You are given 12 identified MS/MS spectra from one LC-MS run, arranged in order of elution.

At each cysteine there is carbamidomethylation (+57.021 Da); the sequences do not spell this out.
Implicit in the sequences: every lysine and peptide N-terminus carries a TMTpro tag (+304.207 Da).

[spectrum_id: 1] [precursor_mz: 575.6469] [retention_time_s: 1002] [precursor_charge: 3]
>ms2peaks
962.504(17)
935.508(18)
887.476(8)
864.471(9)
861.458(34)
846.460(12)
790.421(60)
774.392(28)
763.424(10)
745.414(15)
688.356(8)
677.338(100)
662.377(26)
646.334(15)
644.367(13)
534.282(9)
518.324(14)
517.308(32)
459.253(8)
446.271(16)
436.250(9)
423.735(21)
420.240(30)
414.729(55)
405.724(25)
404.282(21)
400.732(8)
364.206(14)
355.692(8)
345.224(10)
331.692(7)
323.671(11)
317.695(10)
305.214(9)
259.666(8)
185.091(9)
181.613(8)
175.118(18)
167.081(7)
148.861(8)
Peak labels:
* 175.118 = y1 +R
* 345.224 = y3 +GL
* 446.271 = y4 +T
* 517.308 = y5 +A
* 677.338 = y6 +C
* 790.421 = y7 +I
* 861.458 = y8 +A
* 962.504 = y9 +T
* 404.282 = b1 +V
* 518.324 = b2 +N
* 662.377 = b4 +GS
* 763.424 = b5 +T
* 864.471 = b6 +T
* 935.508 = b7 +A
* 644.367 = b4-H2O
* 745.414 = b5-H2O
* 846.460 = b6-H2O
* 305.214 = cleaved tag
Suggested sequence: VNGSTTAICATGLR, 0.99
Elemental formula: C65[13C]7H126N20[15N]2O24S; Intensity explained: 58%; Organism: Homo sapiens; Observed mass: 1723.919 Da; Order not fixed by the main ion series: G3-S4, G12-L13

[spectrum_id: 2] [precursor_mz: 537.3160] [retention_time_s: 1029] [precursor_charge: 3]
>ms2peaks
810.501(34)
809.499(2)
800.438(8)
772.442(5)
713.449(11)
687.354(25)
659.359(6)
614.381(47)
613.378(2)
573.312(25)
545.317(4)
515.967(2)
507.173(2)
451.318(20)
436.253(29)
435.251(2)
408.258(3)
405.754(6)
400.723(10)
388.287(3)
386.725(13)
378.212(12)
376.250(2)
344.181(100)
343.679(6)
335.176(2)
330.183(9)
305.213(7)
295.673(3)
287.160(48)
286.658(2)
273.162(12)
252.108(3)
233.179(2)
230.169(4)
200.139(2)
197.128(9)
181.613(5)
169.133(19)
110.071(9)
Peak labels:
* 451.318 = y1 +K
* 614.381 = y2 +Y
* 713.449 = y3 +V
* 810.501 = y4 +P
* 405.754 = y4^2
* 436.253 = b1 +M
* 573.312 = b2 +H
* 287.160 = b2^2
* 687.354 = b3 +N
* 344.181 = b3^2
* 800.438 = b4 +I
* 400.723 = b4^2
* 335.176 = b3-H2O^2
* 408.258 = a1
* 545.317 = a2
* 659.359 = a3
* 772.442 = a4
* 169.133 = int. PV-CO
* 197.128 = int. PV
* 252.108 = int. HN
* 110.071 = immonium H
* 305.213 = cleaved tag
Suggested sequence: MHNIPVYK, 0.99
Elemental formula: C62[13C]14H122N14[15N]4O17S; Intensity explained: 83%; Organism: Homo sapiens; Observed mass: 1608.926 Da; Order not fixed by the main ion series: none

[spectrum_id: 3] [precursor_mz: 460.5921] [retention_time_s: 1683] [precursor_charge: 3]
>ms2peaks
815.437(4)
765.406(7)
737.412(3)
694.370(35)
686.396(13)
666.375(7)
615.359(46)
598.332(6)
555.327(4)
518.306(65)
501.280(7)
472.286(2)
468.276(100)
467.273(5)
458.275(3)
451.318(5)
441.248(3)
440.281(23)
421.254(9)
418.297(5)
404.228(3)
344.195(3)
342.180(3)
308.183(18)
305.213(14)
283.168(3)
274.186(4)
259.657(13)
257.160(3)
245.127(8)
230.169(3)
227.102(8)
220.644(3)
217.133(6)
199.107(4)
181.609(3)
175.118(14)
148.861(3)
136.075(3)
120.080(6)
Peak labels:
* 175.118 = y1 +R
* 274.186 = y2 +V
* 421.254 = y3 +F
* 518.306 = y4 +P
* 259.657 = y4^2
* 615.359 = y5 +P
* 308.183 = y5^2
* 686.396 = y6 +A
* 815.437 = y7 +E
* 468.276 = b1 +Y
* 694.370 = b3 +PE
* 765.406 = b4 +A
* 257.160 = y2-NH3
* 404.228 = y3-NH3
* 501.280 = y4-NH3
* 598.332 = y5-NH3
* 440.281 = a1
* 666.375 = a3
* 737.412 = a4
* 199.107 = int. PE-CO
* 217.133 = int. PF-CO
* 227.102 = int. PE
* 245.127 = int. PF
* 342.180 = int. PPF
* 344.195 = int. PFV
* 441.248 = int. PPFV
* 120.080 = immonium F
* 136.075 = immonium Y
* 305.213 = cleaved tag
Suggested sequence: YPEAPPFVR, 0.99
Elemental formula: C60[13C]7H99N13[15N]2O16; Intensity explained: 92%; Organism: Homo sapiens; Observed mass: 1378.754 Da; Order not fixed by the main ion series: none

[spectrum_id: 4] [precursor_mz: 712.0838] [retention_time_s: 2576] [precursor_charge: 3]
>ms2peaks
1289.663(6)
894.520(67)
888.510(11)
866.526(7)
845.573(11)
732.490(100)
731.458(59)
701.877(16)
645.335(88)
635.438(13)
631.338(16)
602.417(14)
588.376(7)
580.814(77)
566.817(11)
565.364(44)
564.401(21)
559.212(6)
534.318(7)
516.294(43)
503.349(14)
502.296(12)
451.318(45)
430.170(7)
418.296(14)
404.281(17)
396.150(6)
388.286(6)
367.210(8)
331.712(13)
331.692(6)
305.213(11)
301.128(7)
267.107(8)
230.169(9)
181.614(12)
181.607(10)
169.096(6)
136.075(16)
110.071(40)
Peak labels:
* 451.318 = y1 +K
* 564.401 = y2 +L
* 635.438 = y3 +A
* 732.490 = y4 +P
* 845.573 = y5 +L
* 404.281 = b1 +V
* 503.349 = b2 +V
* 602.417 = b3 +V
* 731.458 = b4 +E
* 894.520 = b5 +Y
* 516.294 = b6^2 +H
* 580.814 = b7^2 +E
* 1289.663 = b8 +E
* 645.335 = b8^2
* 701.877 = b9^2 +L
* 866.526 = a5
* 169.096 = int. PA
* 267.107 = int. HE
* 301.128 = int. YH
* 396.150 = int. HEE
* 430.170 = int. EYH
* 559.212 = int. EYHE
* 110.071 = immonium H
* 136.075 = immonium Y
* 305.213 = cleaved tag
Suggested sequence: VVVEYHEELPALK, 0.99
Elemental formula: C87[13C]14H162N18[15N]4O27; Intensity explained: 79%; Organism: Homo sapiens; Observed mass: 2133.230 Da; Order not fixed by the main ion series: none

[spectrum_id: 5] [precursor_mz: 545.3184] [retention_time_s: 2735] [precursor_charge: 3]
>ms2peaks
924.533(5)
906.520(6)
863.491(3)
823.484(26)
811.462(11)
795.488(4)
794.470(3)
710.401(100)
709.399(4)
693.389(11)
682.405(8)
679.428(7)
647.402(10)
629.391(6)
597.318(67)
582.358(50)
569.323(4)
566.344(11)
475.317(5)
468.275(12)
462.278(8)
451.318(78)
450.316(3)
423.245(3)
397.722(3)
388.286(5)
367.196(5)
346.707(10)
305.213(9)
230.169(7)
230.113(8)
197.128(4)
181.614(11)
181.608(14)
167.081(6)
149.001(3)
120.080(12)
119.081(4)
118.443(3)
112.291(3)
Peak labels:
* 451.318 = y1 +K
* 582.358 = y2 +M
* 811.462 = y4 +TQ
* 468.275 = b1 +Y
* 597.318 = b2 +E
* 710.401 = b3 +L
* 823.484 = b4 +L
* 924.533 = b5 +T
* 693.389 = y3-NH3
* 397.722 = y4-NH3^2
* 906.520 = b5-H2O
* 569.323 = a2
* 682.405 = a3
* 795.488 = a4
* 230.113 = int. TQ
* 305.213 = cleaved tag
Suggested sequence: YELLTQMK, 0.99
Elemental formula: C62[13C]14H126N12[15N]4O20S; Intensity explained: 73%; Organism: Homo sapiens; Observed mass: 1632.933 Da; Order not fixed by the main ion series: none

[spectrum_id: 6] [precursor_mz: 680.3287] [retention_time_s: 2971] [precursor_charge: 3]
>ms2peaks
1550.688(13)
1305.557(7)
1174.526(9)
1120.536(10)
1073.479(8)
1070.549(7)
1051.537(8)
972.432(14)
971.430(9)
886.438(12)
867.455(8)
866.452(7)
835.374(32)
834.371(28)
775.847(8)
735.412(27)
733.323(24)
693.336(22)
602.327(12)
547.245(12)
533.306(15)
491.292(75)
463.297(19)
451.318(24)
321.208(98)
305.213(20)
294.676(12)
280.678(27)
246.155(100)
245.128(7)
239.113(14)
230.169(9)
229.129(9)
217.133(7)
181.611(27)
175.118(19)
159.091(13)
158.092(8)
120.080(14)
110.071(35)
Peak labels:
* 175.118 = y1 +R
* 246.155 = y2 +A
* 547.245 = y5 +GED
* 733.323 = y6 +W
* 834.371 = y7 +T
* 971.430 = y8 +H
* 491.292 = b1 +W
* 735.412 = b3 +PF
* 866.452 = b4 +M
* 158.092 = y1-NH3
* 229.129 = y2-NH3
* 463.297 = a1
* 217.133 = int. PF-CO
* 239.113 = int. TH
* 245.128 = int. PF
* 110.071 = immonium H
* 120.080 = immonium F
* 159.091 = immonium W
* 305.213 = cleaved tag
Suggested sequence: WPFMTTHTWGEDAR, 0.99
Elemental formula: C87[13C]7H132N22[15N]2O25S; Intensity explained: 54%; Organism: Homo sapiens; Observed mass: 2037.964 Da; Order not fixed by the main ion series: P2-F3, G10-D12

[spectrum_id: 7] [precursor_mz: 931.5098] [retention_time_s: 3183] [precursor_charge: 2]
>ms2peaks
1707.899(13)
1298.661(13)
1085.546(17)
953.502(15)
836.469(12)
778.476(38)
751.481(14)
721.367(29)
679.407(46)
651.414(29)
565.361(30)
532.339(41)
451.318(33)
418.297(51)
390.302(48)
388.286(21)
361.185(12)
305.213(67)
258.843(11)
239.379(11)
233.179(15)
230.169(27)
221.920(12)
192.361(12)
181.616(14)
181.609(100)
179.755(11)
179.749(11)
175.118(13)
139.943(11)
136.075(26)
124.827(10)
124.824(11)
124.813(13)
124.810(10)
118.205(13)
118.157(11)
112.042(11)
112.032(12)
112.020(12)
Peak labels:
* 451.318 = y1 +K
* 565.361 = y2 +N
* 953.502 = y5 +CEV
* 418.297 = b1 +I
* 532.339 = b2 +N
* 679.407 = b3 +F
* 778.476 = b4 +V
* 390.302 = a1
* 651.414 = a3
* 361.185 = int. NFV
* 305.213 = cleaved tag
Suggested sequence: INFVMCEVNK, 0.99
Elemental formula: C70[13C]14H138N16[15N]4O22S2; Intensity explained: 45%; Organism: Homo sapiens; Observed mass: 1861.005 Da; Order not fixed by the main ion series: C6-V8

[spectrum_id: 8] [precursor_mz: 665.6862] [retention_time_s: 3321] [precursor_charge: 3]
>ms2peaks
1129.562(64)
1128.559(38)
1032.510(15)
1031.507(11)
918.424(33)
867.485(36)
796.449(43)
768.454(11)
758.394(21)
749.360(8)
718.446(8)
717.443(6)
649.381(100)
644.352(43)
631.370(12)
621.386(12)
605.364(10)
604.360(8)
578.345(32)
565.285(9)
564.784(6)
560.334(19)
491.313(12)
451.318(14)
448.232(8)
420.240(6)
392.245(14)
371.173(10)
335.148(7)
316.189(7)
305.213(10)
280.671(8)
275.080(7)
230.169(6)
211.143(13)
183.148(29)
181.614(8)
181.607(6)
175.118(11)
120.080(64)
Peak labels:
* 451.318 = y1 +K
* 491.313 = b2 +VS
* 578.345 = b3 +S
* 649.381 = b4 +A
* 560.334 = b3-H2O
* 631.370 = b4-H2O
* 621.386 = a4
* 305.213 = cleaved tag
Suggested sequence: VSSASDYNSSELK, 0.90
Elemental formula: C73[13C]14H141N17[15N]4O31; Intensity explained: 27%; Organism: Homo sapiens; Observed mass: 1994.037 Da; Order not fixed by the main ion series: V1-S2, S5-L12

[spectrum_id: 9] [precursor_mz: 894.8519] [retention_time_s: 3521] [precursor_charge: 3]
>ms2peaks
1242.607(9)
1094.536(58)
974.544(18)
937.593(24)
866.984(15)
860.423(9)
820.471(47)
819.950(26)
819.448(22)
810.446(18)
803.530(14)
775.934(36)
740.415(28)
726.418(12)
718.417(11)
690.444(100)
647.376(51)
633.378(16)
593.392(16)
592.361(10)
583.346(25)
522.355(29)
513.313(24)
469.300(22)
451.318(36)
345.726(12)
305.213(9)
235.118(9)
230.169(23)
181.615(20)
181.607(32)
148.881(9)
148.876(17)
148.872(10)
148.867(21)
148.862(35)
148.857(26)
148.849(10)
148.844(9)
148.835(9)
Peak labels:
* 451.318 = y1 +K
* 522.355 = y2 +A
* 593.392 = y3 +A
* 690.444 = y4 +P
* 345.726 = y4^2
* 803.530 = y5 +L
* 937.593 = b3 +KAE
* 469.300 = b3^2
* 583.346 = b5^2 +PM
* 647.376 = b6^2 +Q
* 740.415 = b7^2 +W
* 775.934 = b8^2 +A
* 819.448 = b9^2 +S
* 810.446 = b9-H2O^2
* 866.984 = b10-H2O^2
* 305.213 = cleaved tag
* 819.950 = b9^2 iso1
Suggested sequence: KAEPMQWASLELPAAK, 0.99
Elemental formula: C104[13C]21H203N23[15N]6O32S; Intensity explained: 52%; Organism: Homo sapiens; Observed mass: 2681.534 Da; Order not fixed by the main ion series: K1-E3, P4-M5, L10-E11

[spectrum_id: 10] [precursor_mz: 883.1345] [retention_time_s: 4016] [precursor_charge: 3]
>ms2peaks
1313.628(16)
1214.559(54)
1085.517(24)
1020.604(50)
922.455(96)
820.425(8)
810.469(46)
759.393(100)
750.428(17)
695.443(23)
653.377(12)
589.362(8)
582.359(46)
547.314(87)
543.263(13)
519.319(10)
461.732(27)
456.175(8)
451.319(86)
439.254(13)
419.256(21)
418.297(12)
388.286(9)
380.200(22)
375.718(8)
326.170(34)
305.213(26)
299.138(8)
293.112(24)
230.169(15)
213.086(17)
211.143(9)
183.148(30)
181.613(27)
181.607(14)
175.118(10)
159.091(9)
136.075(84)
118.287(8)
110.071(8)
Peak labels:
* 451.319 = y1 +K
* 582.359 = y2 +M
* 695.443 = y3 +L
* 810.469 = y4 +D
* 1020.604 = y6 +PI
* 419.256 = b1 +N
* 547.314 = b2 +Q
* 759.393 = b4 +PD
* 922.455 = b5 +Y
* 1085.517 = b6 +Y
* 1214.559 = b7 +E
* 1313.628 = b8 +V
* 519.319 = a2
* 183.148 = int. PI-CO
* 211.143 = int. PI
* 213.086 = int. PD
* 293.112 = int. YE
* 326.170 = int. PID
* 439.254 = int. PIDL
* 456.175 = int. YYE
* 136.075 = immonium Y
* 305.213 = cleaved tag
Suggested sequence: NQPDYYEVVSQPIDLMK, 0.99
Elemental formula: C107[13C]14H189N23[15N]4O36S; Intensity explained: 79%; Organism: Homo sapiens; Observed mass: 2646.382 Da; Order not fixed by the main ion series: P3-D4, V9-Q11, P12-I13

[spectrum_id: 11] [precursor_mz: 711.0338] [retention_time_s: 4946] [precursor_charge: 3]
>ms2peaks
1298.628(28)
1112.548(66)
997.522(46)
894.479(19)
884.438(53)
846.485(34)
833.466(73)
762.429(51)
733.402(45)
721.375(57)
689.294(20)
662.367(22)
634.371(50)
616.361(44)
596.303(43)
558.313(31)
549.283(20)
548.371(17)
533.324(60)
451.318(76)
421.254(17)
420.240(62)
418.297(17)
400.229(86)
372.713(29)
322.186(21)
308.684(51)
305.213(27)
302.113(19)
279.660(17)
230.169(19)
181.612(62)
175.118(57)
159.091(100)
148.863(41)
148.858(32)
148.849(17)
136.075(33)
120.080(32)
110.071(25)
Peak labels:
* 175.118 = y1 +R
* 322.186 = y2 +F
* 421.254 = y3 +V
* 558.313 = y4 +H
* 279.660 = y4^2
* 721.375 = y5 +Y
* 884.438 = y6 +Y
* 997.522 = y7 +L
* 1112.548 = y8 +D
* 1298.628 = y9 +W
* 420.240 = b1 +D
* 533.324 = b2 +L
* 634.371 = b3 +T
* 762.429 = b4 +Q
* 833.466 = b5 +A
* 616.361 = b3-H2O
* 302.113 = int. WD
* 110.071 = immonium H
* 120.080 = immonium F
* 136.075 = immonium Y
* 159.091 = immonium W
* 305.213 = cleaved tag
Suggested sequence: DLTQAWDLYYHVFR, 0.99
Elemental formula: C95[13C]7H144N22[15N]2O26; Intensity explained: 60%; Organism: Homo sapiens; Observed mass: 2130.080 Da; Order not fixed by the main ion series: none

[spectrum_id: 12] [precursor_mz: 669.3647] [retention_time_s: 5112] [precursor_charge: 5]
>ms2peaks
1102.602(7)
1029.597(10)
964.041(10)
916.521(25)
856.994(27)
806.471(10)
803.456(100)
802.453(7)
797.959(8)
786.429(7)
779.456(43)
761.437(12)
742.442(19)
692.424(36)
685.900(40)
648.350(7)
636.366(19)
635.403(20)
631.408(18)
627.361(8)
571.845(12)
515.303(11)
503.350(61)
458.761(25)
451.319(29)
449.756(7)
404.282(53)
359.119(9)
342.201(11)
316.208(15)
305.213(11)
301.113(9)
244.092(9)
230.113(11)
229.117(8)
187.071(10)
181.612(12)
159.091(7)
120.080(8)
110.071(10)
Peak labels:
* 451.319 = y1 +K
* 635.403 = y3 +PS
* 692.424 = y4 +G
* 779.456 = y5 +S
* 916.521 = y6 +H
* 458.761 = y6^2
* 1029.597 = y7 +L
* 515.303 = y7^2
* 571.845 = y8^2 +I
* 636.366 = y9^2 +E
* 685.900 = y10^2 +V
* 742.442 = y11^2 +I
* 806.471 = y12^2 +Q
* 856.994 = y13^2 +T
* 964.041 = y15^2 +DV
* 404.282 = b1 +V
* 503.350 = b2 +V
* 631.408 = b3 +Q
* 803.456 = b5 +GD
* 1102.602 = b8 +IGE
* 449.756 = y6-H2O^2
* 627.361 = y9-H2O^2
* 797.959 = y12-NH3^2
* 786.429 = b5-NH3
* 187.071 = int. GE
* 229.117 = int. DI
* 230.113 = int. TQ
* 244.092 = int. NE
* 301.113 = int. QGD
* 342.201 = int. IVE
* 359.119 = int. NED
* 110.071 = immonium H
* 305.213 = cleaved tag
Suggested sequence: VVQGDIGEANEDVTQIVEILHSGPSK, 0.99
Elemental formula: C133[13C]14H242N34[15N]4O49; Intensity explained: 91%; Organism: Homo sapiens; Observed mass: 3341.787 Da; Order not fixed by the main ion series: G4-D5, I6-E8, A9-E11, D12-V13, P24-S25

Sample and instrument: This sample is of Homo sapiens origin. Urea lysis, reduction and alkylation, chloroform-methanol precipitation, LysC/trypsin digestion, TMT labelling, basic pH reversed-phase fractionation (96 concatenated to 24, 12 analysed), LC-MS/MS on Orbitrap Eclipse. Experimental condition: material: Merkel cell carcinoma cells. The sample was digested using trypsin. MS instrument: Orbitrap Eclipse | fragmentation: HCD.